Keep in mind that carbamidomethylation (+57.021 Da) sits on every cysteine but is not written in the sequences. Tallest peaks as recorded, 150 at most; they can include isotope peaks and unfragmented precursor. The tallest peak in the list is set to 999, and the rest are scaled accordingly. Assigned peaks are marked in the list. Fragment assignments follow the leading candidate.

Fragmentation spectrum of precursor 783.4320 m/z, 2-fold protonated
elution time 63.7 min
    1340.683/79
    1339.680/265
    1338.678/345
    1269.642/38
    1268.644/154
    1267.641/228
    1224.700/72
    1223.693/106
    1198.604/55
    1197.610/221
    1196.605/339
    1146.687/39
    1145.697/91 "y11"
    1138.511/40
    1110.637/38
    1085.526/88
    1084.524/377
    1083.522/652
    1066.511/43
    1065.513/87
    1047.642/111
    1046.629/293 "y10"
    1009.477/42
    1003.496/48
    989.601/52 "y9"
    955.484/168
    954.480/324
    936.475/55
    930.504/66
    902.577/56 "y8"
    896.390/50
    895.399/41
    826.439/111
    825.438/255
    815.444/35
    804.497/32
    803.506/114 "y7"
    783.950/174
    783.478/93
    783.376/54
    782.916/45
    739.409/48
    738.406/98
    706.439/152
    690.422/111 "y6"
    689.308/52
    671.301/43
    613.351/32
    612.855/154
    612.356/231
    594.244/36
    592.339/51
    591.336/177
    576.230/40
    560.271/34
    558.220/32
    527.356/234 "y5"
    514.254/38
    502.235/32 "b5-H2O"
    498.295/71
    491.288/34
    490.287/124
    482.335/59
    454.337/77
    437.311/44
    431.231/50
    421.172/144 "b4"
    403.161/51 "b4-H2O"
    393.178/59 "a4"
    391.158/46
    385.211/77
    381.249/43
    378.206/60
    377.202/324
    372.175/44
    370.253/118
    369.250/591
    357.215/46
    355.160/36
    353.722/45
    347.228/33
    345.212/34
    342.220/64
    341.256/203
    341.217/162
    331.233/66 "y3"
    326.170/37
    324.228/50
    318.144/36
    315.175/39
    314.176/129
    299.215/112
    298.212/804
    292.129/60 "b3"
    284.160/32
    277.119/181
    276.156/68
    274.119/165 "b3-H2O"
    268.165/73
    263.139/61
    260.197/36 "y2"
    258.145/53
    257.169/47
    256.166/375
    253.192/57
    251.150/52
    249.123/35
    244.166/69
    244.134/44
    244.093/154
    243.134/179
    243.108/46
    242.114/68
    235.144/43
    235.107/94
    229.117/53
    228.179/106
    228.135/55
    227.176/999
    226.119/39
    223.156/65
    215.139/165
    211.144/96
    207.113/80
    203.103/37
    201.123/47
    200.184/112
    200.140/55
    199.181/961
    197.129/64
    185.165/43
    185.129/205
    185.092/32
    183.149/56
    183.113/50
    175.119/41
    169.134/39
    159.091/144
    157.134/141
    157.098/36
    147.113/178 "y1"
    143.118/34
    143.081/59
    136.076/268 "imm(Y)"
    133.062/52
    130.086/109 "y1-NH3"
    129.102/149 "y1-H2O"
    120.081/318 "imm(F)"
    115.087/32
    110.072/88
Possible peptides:
1. GSFEVGSVIYPVAIK 0.99
Mods: none
Calculated mass: 1564.8501 Da
Precursor error: -0.4 ppm
Intensity explained: 14%
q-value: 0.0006
Taxon: Psylliodes chrysocephalus
Observed mass: 1564.849 Da
Order not shown by the fragments: G1-F3, P11-V12
Likely interfering peptide: LLAAIEESFTITEK, charge 2, m/z 782.93; its peaks: b2 227.176 | y2 276.156 | b3 298.212 | b4 369.250 | y3 377.202 | b5 482.335 | y4 490.287 | y5 591.336 | y6 738.406 | y7 825.438 | y8 954.480 | y9 1083.522 | y10 1196.605 | y11 1267.641 | y12 1338.678

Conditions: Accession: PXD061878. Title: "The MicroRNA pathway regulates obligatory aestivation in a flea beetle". Organism: Psylliodes chrysocephalus. Recorded for this sample: material: whole body, adult females (pool of 4). Cleavage enzyme: trypsin. Instrument used: Q Exactive. Fragmentation used: HCD.